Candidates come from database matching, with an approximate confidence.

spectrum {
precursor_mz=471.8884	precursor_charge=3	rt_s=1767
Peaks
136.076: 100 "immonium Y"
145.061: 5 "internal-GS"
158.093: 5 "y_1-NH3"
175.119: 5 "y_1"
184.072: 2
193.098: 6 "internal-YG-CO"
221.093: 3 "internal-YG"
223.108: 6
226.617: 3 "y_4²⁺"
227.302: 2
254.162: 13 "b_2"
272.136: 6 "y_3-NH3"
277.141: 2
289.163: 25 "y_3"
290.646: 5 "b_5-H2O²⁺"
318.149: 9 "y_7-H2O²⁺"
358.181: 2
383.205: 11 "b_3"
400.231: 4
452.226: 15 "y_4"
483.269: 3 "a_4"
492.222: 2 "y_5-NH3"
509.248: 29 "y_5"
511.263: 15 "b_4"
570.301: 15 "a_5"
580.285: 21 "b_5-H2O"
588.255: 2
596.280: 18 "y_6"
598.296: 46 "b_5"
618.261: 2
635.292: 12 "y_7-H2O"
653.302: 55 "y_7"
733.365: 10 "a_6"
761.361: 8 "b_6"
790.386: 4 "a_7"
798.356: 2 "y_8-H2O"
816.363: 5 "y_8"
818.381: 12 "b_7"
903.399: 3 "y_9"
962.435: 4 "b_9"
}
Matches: {"RPEQSYGSGYGGR": "99%"}
Mods: none
Monoisotopic mass: 1412.6433 Da
Mass error: +0.1 ppm
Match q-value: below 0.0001
Protein: Uncharacterized protein At5g39570 (At5g39570, Q9FKA5)
Protein positions: 139-151
Species: Arabidopsis thaliana
Observed mass: 1412.643 Da

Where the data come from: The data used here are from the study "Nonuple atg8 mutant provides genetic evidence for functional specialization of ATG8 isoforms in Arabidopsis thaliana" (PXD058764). Sample species: Arabidopsis thaliana. Recorded for this sample: strain: Col-0; material: seedlings, 7-day-old; extract: streptavidin pull-down of biotinylated proteins, on-bead trypsin digest. Proteolytic enzyme: trypsin. Acquisition: HCD on Orbitrap Exploris 480.